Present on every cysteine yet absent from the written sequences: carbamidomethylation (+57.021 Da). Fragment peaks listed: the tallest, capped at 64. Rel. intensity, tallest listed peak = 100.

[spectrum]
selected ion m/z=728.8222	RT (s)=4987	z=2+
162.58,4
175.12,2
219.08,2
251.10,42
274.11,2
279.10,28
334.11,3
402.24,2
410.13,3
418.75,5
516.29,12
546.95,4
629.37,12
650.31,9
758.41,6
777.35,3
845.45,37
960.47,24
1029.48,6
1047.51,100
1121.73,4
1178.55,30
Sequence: DYMSDSELNNLR - very high
Modified residues: none
Molecular formula: C59H93N17O24S
Precursor error: -0.1 ppm
Share of listed intensity explained: 89%
Bonds covered: 9 of 11
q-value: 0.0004
Identified fragments: y9 1047.51; a2 251.10; y7 845.45; y10 1178.55; b2 279.10; y8 960.47; y5 629.37; y4 516.29; y6 758.41; b3 410.13; int MSD 334.11; y3 402.24; y1 175.12; int MS 219.08

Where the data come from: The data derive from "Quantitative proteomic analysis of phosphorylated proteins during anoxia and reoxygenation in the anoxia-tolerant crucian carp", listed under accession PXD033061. This sample is of Carassius carassius origin. The sample: material: brain; extract: phosphopeptides (TiO2 enrichment). Peptides were produced with trypsin as the protease. What were the spectra measured on? Q Exactive.